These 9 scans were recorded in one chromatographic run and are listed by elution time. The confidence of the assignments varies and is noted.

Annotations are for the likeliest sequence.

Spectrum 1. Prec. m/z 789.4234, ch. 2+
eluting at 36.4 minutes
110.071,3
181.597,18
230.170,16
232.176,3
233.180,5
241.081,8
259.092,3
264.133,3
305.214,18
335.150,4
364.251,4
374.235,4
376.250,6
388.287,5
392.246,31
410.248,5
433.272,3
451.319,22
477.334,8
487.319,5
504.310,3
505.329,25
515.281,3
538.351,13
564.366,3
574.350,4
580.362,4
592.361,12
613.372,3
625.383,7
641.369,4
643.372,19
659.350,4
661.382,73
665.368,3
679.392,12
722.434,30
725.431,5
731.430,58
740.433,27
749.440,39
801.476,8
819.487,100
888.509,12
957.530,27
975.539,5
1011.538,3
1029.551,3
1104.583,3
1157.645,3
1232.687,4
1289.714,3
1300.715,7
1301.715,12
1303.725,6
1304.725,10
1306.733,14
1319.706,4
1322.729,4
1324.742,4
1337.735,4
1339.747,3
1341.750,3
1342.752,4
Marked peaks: cleaved tag 305.214 | a1 364.251 | b1 392.246 | y5++ 410.248 | y1 451.319 | a2 477.334 | b2-H2O 487.319 | b2 505.329 | y2 538.351 | a3 564.366 | b3-H2O 574.350 | b3 592.361 | y3 625.383 | b4-H3PO4 661.382 | y4 722.434 | prec-H3PO4++ 740.433 | y5-H2O 801.476 | y5 819.487 | y6-H3PO4 888.509 | y7-H3PO4 975.539 | b8-H3PO4 1029.551
Possible peptides:
#1 [TMTpro]-SLSS[Phospho]PPSSK[TMTpro] - 99%
Mods: a TMTpro tag on the N-terminus, phosphorylation on S4 and a TMTpro tag on K9; Mass error: -2.3 ppm

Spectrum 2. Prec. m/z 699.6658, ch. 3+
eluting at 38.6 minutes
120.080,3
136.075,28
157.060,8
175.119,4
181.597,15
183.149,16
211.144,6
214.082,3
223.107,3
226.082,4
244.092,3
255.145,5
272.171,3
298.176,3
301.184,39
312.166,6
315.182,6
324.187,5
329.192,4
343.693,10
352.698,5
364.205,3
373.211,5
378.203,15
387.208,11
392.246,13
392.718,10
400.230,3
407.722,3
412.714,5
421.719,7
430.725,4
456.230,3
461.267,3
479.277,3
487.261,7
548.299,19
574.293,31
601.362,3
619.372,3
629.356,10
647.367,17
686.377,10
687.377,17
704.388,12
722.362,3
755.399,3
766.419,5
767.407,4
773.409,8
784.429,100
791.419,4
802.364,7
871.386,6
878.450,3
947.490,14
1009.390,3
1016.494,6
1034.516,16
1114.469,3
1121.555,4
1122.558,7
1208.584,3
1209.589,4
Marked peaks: Y immonium 136.075 | y1 175.119 | int(PI-CO) 183.149 | int(PI) 211.144 | y2-NH3 255.145 | y2 272.171 | int(PIS) 298.176 | y3-NH3 312.166 | y3 329.192 | b1 392.246 | y8++ 392.718 | y4 400.230 | b2-H2O 461.267 | b2 479.277 | y5 487.261 | b3-H3PO4 548.299 | y6 574.293 | b4-H3PO4 647.367 | y7 687.377 | b5-H3PO4 704.388 | y8-H2O 766.419 | y8-NH3 767.407 | y8 784.429 | b6-H3PO4 791.419 | b5 802.364 | b6-H2O 871.386 | b7-H3PO4 878.450 | y9 947.490 | y10 1034.516 | y11 1121.555 | y12 1208.584 | y12 iso1 1209.589
Possible peptides:
#1 [TMTpro]-SSS[Phospho]VGSSSSYPISSAGPR - 95%
Mods: a TMTpro tag on the N-terminus and phosphorylation on S3; Mass error: +0.4 ppm; From protein: Plectin (Plec, Q9QXS1); Species: Mus musculus

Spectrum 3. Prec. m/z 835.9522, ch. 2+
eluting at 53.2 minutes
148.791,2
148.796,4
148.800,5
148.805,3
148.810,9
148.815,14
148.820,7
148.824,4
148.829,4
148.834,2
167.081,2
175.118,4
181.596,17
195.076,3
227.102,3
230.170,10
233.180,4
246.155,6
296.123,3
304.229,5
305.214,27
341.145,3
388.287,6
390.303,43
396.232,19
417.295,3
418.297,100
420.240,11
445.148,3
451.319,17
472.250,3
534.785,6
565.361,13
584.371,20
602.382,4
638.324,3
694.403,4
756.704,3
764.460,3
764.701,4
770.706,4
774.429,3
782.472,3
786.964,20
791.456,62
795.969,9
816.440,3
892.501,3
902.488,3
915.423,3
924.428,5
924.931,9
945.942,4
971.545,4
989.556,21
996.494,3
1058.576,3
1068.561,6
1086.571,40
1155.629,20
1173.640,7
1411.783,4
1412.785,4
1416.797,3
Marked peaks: int(PE) 227.102 | cleaved tag 305.214 | int(PEN) 341.145 | a1 390.303 | y4++ 396.232 | b1 418.297 | y1 451.319 | y2 565.361 | b3-H3PO4 584.371 | y3 694.403 | y4-NH3 774.429 | b5-H3PO4 782.472 | prec-H3PO4++ 786.964 | y4 791.456 | y5 892.501 | y6-H2O 971.545 | y6 989.556 | y7-H3PO4 1058.576 | y8-H3PO4 1155.629
Possible peptides:
#1 [TMTpro]-LPS[Phospho]PTPENK[TMTpro] - 99%
Mods: a TMTpro tag on the N-terminus, phosphorylation on S3 and a TMTpro tag on K9; Mass error: -2.3 ppm; From protein: Disabled homolog 2-interacting protein (Dab2ip, Q3UHC7); Species: Mus musculus

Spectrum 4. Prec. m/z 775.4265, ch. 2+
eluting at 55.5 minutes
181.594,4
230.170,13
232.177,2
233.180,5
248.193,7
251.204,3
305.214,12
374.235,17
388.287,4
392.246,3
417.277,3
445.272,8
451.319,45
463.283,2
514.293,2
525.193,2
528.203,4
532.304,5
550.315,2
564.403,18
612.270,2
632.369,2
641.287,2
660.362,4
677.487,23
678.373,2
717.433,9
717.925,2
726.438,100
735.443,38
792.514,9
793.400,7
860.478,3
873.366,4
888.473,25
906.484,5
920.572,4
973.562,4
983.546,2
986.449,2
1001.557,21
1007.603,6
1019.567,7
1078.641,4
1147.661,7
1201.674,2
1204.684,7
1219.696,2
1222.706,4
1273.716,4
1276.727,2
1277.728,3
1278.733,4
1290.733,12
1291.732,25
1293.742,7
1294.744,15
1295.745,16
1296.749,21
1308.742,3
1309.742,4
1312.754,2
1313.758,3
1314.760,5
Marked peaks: cleaved tag 305.214 | b2-H3PO4 445.272 | y1 451.319 | b3-H3PO4 532.304 | y2 564.403 | b3-H2O 612.270 | b4-H3PO4 660.362 | y3 677.487 | prec-H3PO4++ 726.438 | y4 792.514 | b5 873.366 | b6-H3PO4 888.473 | y5 920.572 | b6 986.449 | b7-H3PO4 1001.557 | y6 1007.603 | y7 1078.641
Possible peptides:
#1 [TMTpro]-S[Phospho]ASQDLIK[TMTpro] - 98%
Mods: a TMTpro tag on the N-terminus, phosphorylation on S1 and a TMTpro tag on K8; Mass error: -1.6 ppm; From protein: LIM and calponin homology domains-containing protein 1 (Limch1, Q3UH68); Species: Mus musculus

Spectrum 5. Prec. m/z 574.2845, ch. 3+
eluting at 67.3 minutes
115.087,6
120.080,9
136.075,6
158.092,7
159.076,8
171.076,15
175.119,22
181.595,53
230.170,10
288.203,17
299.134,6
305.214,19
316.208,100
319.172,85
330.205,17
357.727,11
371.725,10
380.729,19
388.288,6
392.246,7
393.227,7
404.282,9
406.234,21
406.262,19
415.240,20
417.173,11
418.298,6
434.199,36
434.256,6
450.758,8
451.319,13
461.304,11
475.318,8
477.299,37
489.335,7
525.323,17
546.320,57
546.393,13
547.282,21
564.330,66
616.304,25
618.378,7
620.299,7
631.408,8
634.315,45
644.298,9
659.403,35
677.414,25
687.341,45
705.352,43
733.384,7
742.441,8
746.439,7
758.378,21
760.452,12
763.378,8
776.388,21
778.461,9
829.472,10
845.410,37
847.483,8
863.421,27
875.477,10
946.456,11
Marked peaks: y1-NH3 158.092 | int(AS) 159.076 | y1 175.119 | cleaved tag 305.214 | y3 319.172 | b1 406.262 | y4-NH3 417.173 | y4 434.199 | b2 477.299 | b3-H2O 546.320 | y5 547.282 | b3 564.330 | y6-H2O 616.304 | y6 634.315 | b4-H2O 659.403 | b4 677.414 | y7-H2O 687.341 | y7 705.352 | y8-H2O 758.378 | b5-H2O 760.452 | y8 776.388 | b5 778.461 | y9-H3PO4 845.410 | b6-H3PO4 847.483 | y10-H3PO4 946.456
Possible peptides:
#1 [TMTpro]-TASLTS[Phospho]AASIDGSR - 60%
#2 [TMTpro]-TASLT[Phospho]SAASIDGSR - 35%
The peaks do not settle the modification site.
From protein: Protein NDRG2 (Ndrg2, Q9QYG0); Species: Mus musculus

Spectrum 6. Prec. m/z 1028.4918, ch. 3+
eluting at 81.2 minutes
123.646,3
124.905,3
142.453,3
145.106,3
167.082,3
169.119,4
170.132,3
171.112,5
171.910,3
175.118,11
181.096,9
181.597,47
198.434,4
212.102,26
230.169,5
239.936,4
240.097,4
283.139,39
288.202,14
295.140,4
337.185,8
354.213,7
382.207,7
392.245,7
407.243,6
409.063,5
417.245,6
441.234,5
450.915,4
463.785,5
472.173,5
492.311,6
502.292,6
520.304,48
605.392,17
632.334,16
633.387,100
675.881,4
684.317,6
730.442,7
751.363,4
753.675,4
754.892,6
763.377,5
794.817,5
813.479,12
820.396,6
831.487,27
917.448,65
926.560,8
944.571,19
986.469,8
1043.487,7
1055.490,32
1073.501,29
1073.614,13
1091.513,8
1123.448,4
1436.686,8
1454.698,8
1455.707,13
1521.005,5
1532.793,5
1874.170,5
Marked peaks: int(AV) 171.112 | y1 175.118 | int(PN) 212.102 | int(PNA) 283.139 | y2 288.202 | int(PNAV) 382.207 | b1 392.245 | y3 417.245 | int(PTLE) 441.234 | a2 492.311 | b2-H2O 502.292 | b2 520.304 | a3 605.392 | y5 632.334 | b3 633.387 | int(PTLEQD) 684.317 | b4 730.442 | y6 763.377 | b5-H2O 813.479 | y7 820.396 | b5 831.487 | y8 917.448 | b6-H2O 926.560 | b6 944.571 | y9-H3PO4 986.469 | y10-H3PO4 1073.501 | b7 1073.614 | y14-H3PO4 1454.698 | y14-H3PO4 iso1 1455.707
Possible peptides:
#1 [TMTpro]-SQLPTLEQDGGTPNAVSS[Phospho]PGMSQELR - 90%
#2 [TMTpro]-SQLPTLEQDGGT[Phospho]PNAVSSPGMSQELR - 5%
The peaks do not settle the modification site.
Mods: a TMTpro tag on the N-terminus and phosphorylation on S18; Mass error: -2.2 ppm; From protein: Transcriptional coactivator YAP1 (Yap1, P46938); Species: Mus musculus

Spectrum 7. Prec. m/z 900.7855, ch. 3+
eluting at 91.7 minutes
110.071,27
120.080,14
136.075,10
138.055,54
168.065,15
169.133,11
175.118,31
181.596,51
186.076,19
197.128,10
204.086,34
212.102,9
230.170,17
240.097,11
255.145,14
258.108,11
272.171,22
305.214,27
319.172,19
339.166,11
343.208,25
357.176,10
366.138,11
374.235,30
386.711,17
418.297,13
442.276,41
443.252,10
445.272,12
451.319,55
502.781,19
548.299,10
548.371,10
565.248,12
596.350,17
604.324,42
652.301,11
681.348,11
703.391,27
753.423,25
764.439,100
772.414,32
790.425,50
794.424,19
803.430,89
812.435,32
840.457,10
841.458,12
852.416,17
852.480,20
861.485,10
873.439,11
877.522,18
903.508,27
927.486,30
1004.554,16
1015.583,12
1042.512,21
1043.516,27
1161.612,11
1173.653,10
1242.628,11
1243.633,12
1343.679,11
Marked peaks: y1 175.118 | y2-NH3 255.145 | y2 272.171 | cleaved tag 305.214 | y3 343.208 | y4 442.276 | b3 604.324 | b4 703.391 | y7 753.423 | b5-H2O 772.414 | b5 790.425 | y8 840.457 | b6 903.508 | y9 927.486 | b7 1004.554 | y10 1042.512 | y10 iso1 1043.516 | y12 1242.628 | y12 iso1 1243.633 | y13 1343.679
Possible peptides:
#1 [TMTpro]-PSDVSLTS[Phospho]SVTSLDSSPVDVAPR - 90%
Mods: a TMTpro tag on the N-terminus and phosphorylation on S8; Mass error: +4.4 ppm

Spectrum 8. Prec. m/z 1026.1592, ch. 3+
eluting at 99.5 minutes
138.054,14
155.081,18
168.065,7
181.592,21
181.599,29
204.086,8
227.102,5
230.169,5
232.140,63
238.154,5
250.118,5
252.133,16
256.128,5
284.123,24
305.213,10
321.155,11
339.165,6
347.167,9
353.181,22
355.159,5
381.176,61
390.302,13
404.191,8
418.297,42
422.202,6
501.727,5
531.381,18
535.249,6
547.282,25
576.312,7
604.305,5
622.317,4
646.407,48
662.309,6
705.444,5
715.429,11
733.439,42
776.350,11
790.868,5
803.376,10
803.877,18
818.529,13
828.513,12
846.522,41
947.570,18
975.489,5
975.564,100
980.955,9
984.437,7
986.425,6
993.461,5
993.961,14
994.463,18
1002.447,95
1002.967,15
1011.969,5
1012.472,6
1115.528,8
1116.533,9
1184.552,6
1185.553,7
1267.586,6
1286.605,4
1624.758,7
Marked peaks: int(PG) 155.081 | int(EP) 227.102 | y2 232.140 | int(PPG) 252.133 | int(PGE) 284.123 | cleaved tag 305.213 | int(PGPS) 339.165 | y3 347.167 | int(EPPG) 381.176 | a1 390.302 | b1 418.297 | y9++ 501.727 | b2 531.381 | int(PPGEPG) 535.249 | y5 547.282 | b3 646.407 | y6 662.309 | a4 705.444 | b4-H2O 715.429 | b4 733.439 | y7 776.350 | a5 818.529 | b5-H2O 828.513 | b5 846.522 | a6 947.570 | b6 975.564 | y9-H2O 984.437 | y9 1002.447 | y10 1115.528 | y10 iso1 1116.533 | y11-H3PO4 1184.552 | y11-H3PO4 iso1 1185.553
Possible peptides:
#1 [TMTpro]-LLDSLEPPGEPGPSTS[Phospho]IPENDTVDGR - 85%
#2 [TMTpro]-LLDSLEPPGEPGPS[Phospho]TSIPENDTVDGR - 10%
#3 [TMTpro]-LLDSLEPPGEPGPST[Phospho]SIPENDTVDGR - 5%
The peaks do not settle the modification site.
Mods: a TMTpro tag on the N-terminus and phosphorylation on S16; Mass error: -1.7 ppm; From protein: TFG protein (Tfg, Q9Z1A1); Species: Mus musculus

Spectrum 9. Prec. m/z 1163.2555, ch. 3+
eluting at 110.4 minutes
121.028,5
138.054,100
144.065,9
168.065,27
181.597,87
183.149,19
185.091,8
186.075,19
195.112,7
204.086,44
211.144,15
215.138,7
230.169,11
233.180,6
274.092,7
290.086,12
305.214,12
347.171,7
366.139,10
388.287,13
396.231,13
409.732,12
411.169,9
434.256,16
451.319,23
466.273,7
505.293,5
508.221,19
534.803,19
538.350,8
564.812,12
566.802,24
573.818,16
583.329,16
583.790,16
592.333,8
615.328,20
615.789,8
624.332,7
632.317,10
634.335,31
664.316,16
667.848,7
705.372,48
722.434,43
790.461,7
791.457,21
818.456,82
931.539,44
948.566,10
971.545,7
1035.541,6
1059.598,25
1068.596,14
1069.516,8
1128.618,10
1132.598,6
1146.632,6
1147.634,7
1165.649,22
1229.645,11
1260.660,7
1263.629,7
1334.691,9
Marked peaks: int(PI-CO) 183.149 | int(SP) 185.091 | int(PP) 195.112 | int(PI) 211.144 | int(LT) 215.138 | cleaved tag 305.214 | y5-H3PO4++ 396.231 | b1 434.256 | y1 451.319 | b2 505.293 | y2 538.350 | y8-H3PO4++ 566.802 | y8-CH4SO++ 583.790 | y9-H3PO4++ 615.328 | y8++ 615.789 | y9-CH4SO++ 632.317 | b3 634.335 | y9++ 664.316 | b4 705.372 | y4 722.434 | a5 790.461 | y5-H3PO4 791.457 | b5 818.456 | b6 931.539 | y7-H3PO4 1035.541 | b7 1059.598 | y7-CH4SO 1069.516 | b8-H2O 1128.618 | y8-H3PO4 1132.598 | b8 1146.632 | b8 iso1 1147.634 | y9-H3PO4 1229.645 | y9-CH4SO 1263.629 | b10 1334.691
Possible peptides:
#1 [TMTpro]-EAEALLQSMGLTTDSPIVPPPM[Oxidation]S[Phospho]PSSK[TMTpro] - 99%
Mods: a TMTpro tag on the N-terminus, oxidation on M22, phosphorylation on S23 and a TMTpro tag on K27; Mass error: -2.2 ppm; From protein: Cytoplasmic dynein 1 intermediate chain 2 (Dync1i2, O88487); Species: Mus musculus

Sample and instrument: The sample under study is from Mus musculus. The study asks which genetic factors drive protein phosphorylation across genetically diverse mice. Heart, kidney and liver from one male and one female mouse of each of 58 Collaborative Cross strains were profiled for proteins, phosphopeptides and transcripts. Phosphorylation QTL were mapped and mediation analysis identified kinases and other regulators. Each run is a TMT multiplex of many mice. Experimental condition: strain: Collaborative Cross strains (mixed in multiplex); material: heart; treatment: fasted 6 hours; extract: Fe-NTA phosphopeptide enrichment; multiplexed samples: male and female mice of 58 Collaborative Cross strains plus pooled reference. Digestion: trypsin. Fragmented using HCD.